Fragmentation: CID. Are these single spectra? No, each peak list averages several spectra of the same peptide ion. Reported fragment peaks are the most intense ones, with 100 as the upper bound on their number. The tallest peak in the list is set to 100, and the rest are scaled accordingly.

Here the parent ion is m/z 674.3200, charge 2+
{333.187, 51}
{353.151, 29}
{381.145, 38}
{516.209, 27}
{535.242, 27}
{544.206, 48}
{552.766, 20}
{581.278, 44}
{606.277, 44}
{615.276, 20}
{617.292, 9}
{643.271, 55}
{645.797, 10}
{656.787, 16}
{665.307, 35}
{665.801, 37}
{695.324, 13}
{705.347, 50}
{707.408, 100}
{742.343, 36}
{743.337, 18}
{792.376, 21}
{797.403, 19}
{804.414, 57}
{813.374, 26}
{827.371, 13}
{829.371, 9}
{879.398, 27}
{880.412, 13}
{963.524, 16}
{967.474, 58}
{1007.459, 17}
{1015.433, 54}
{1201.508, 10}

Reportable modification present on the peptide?
No modifications to list.

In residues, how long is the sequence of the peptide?
It contains 12 residues.

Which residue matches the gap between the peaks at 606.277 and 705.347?
The separation is 99.070, consistent with valine (V) at residue mass 99.068.

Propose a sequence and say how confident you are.
GEGHYVVASDWK (99%)

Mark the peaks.
333.187: y2; 535.242: y4; 606.277: y5; 705.347: y6; 804.414: y7; 967.474: y8; 552.766: y9++; 581.278: y10++; 645.797: y11++; 381.145: b4; 544.206: b5; 643.271: b6; 742.343: b7; 813.374: b8; 1015.433: b10; 1201.508: b11; 353.151: a4; 516.209: a5; 615.276: a6; 665.307: precursor-H2O++; 665.801: precursor-NH3++; 743.337: b7 M+1

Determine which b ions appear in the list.
b4, b5, b6, b7, b8, b10 and b11.

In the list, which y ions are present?
y2, y4, y5, y6, y7, y8, y9, y10 and y11.